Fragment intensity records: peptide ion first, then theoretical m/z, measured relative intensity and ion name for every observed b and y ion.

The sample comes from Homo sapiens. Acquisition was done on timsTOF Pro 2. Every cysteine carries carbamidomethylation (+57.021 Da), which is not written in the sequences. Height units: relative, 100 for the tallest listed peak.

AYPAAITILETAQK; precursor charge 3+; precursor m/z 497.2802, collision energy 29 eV
345.195	100	y6(2+)
576.299	95	y5
587.319	68	b6
628.366	48	y12(2+)
689.383	63	y6
709.898	7	y13(2+)
802.467	91	y7
903.515	50	y8
1016.599	32	y9

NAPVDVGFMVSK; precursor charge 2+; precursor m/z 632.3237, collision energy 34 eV
333.213	87	y3
464.254	33	y4
611.322	67	y5
668.344	100	y6
767.412	55	y7
882.439	99	y8
931.434	60	b9
981.507	12	y9
1078.560	39	y10

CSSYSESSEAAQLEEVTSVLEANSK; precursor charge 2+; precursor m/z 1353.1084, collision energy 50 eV
548.267	79	y5
661.352	95	y6
714.240	85	b6
801.272	44	b7
948.500	100	y9
1017.347	57	b9
1088.384	61	b10
1305.653	32	y12